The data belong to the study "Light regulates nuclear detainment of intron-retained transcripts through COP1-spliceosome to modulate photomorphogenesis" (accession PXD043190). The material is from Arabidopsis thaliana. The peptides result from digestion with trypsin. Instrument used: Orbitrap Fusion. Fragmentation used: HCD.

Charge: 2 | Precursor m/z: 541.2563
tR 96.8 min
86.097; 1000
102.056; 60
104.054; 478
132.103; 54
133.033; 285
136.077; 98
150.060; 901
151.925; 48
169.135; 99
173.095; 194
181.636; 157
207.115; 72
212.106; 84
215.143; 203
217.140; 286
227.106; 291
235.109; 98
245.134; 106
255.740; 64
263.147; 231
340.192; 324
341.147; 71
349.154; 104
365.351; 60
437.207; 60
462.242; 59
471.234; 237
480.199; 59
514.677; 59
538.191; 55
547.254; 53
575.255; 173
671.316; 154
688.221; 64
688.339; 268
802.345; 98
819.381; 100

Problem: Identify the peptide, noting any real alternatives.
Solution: YANPEIMIM
P(correct): 99%
Other candidates: none

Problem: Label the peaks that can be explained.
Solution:
m/z 150.060: y1+
m/z 263.147: y2+
m/z 235.109: b2+
m/z 349.154: b3+
m/z 575.255: b5+
m/z 688.339: b6+
m/z 819.381: b7+
m/z 245.134: y2-H2O+
m/z 671.316: b6-NH3+
m/z 802.345: b7-NH3+
m/z 207.115: a2+
m/z 212.106: internal NP
m/z 227.106: internal PE
m/z 340.192: internal PEI
m/z 471.234: internal PEIM
m/z 86.097: imm(L/I)
m/z 102.056: imm(E)
m/z 104.054: imm(M)
m/z 136.077: imm(Y)